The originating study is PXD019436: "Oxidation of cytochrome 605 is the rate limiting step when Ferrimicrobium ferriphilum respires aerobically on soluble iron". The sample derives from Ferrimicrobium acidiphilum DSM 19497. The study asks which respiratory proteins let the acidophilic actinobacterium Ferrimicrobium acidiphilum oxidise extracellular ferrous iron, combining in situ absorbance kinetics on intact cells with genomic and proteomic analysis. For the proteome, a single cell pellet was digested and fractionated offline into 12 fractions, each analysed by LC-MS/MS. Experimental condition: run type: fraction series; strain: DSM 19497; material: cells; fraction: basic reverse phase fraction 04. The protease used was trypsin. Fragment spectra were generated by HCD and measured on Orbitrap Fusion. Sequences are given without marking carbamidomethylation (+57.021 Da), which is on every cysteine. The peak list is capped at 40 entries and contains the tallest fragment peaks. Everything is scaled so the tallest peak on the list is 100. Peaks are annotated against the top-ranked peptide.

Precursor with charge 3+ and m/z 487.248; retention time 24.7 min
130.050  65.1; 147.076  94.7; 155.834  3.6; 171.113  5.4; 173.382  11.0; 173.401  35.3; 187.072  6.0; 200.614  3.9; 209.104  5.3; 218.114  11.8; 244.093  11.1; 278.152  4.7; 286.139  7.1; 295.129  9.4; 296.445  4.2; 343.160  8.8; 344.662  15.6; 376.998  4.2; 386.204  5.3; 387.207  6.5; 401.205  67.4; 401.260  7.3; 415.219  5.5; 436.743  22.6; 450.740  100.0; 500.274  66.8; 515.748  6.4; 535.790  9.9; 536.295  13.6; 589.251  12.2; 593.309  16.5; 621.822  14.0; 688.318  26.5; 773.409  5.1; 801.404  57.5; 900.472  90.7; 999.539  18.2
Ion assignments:
mz,ion
130.050,y1-NH3
147.076,y1
171.113,int VA
187.072,int AD
209.104,b2
218.114,y2
244.093,int ADG
286.139,int VAD
295.129,b5++
343.160,int VADG
344.662,b6++
401.205,b7++
450.740,b8++
500.274,b9++
535.790,b10++
589.251,b5
593.309,b11++
621.822,b12++
688.318,b6
773.409,a7
801.404,b7
900.472,b8
999.539,b9
Peptide: AHQHDVLVVADGAQ
Probability correct: 0.99
Molecular formula: C62H98N20O21
Monoisotopic mass: 1458.7215 Da
Precursor neutral mass: 1458.722 Da
Termini: one end was not made by the enzyme